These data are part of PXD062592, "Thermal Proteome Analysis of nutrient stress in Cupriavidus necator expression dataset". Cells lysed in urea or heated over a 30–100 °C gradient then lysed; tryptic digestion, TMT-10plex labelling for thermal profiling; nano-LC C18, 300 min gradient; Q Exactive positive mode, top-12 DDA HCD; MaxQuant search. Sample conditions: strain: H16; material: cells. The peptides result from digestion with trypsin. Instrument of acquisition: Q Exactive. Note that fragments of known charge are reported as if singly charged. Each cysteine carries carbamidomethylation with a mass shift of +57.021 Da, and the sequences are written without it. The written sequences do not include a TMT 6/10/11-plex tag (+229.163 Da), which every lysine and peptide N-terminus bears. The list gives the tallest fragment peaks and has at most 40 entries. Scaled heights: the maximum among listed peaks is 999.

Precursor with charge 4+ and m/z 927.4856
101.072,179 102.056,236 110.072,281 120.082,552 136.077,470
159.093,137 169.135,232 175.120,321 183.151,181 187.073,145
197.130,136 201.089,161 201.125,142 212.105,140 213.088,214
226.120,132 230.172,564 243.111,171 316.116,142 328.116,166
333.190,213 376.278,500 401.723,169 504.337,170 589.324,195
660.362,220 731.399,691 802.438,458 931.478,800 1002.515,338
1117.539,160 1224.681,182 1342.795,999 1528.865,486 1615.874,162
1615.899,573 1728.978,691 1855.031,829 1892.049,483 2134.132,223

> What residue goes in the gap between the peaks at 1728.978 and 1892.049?
The two peaks differ by 163.071; this matches tyrosine (Y), residue mass 163.063.

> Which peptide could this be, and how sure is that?
MVEAAAEADETLLNQYLSGEPLTEEQIKR, probability 0.99

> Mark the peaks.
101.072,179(immonium Q) 102.056,236(immonium E) 110.072,281(unassigned) 120.082,552(unassigned) 136.077,470(immonium Y)
159.093,137(unassigned) 169.135,232(unassigned) 175.120,321(y1) 183.151,181(unassigned) 187.073,145(internal AD)
197.130,136(unassigned) 201.089,161(internal EA) 201.125,142(internal LS) 212.105,140(unassigned) 213.088,214(unassigned)
226.120,132(unassigned) 230.172,564(cleaved tag) 243.111,171(internal NQ) 316.116,142(internal EAD) 328.116,166(unassigned)
333.190,213(unassigned) 376.278,500(unassigned) 401.723,169(unassigned) 504.337,170(unassigned) 589.324,195(b3)
660.362,220(b4) 731.399,691(b5) 802.438,458(b6) 931.478,800(b7) 1002.515,338(b8)
1117.539,160(b9) 1224.681,182(unassigned) 1342.795,999(y9) 1528.865,486(y11) 1615.874,162(y12)
1615.899,573(unassigned) 1728.978,691(y13) 1855.031,829(unassigned) 1892.049,483(y14) 2134.132,223(y16)

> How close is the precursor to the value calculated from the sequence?
Calculated m/z: 927.4867; error: -1.2 ppm.

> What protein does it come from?
Elongation factor G (fusA, Q0K4Z4), residues 222 to 250.

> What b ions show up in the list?
b3, b4, b5, b6, b7, b8 and b9.

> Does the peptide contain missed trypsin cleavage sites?
1 found, after K28.